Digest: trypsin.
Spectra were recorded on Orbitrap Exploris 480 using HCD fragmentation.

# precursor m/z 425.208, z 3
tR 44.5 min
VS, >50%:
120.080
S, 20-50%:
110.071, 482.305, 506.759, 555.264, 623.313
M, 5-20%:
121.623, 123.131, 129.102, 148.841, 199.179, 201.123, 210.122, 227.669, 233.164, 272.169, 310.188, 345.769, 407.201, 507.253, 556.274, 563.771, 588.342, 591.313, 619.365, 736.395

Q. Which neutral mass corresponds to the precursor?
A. From (m/z − 1.00728) × 3 we get 1272.602 Da.

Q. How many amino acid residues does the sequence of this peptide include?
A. 10 residues long.

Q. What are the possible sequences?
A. FNMFDHPIPR
Confidence: secure, 99%
Not ruled out: n/a

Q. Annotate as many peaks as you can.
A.
- y2, 272.169
- y4, 482.305
- y5, 619.365
- y5^2, 310.188
- y8^2, 506.759
- y9^2, 563.771
- y9-17^2, 555.264
- imm(H), 110.071
- imm(F), 120.080

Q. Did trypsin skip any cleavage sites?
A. None.

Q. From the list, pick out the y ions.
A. y2, y4, y5, y8 and y9.

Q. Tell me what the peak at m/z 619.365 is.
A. mz=619.365; ion=y5; description=the last 5 residues (HPIPR), charge 1+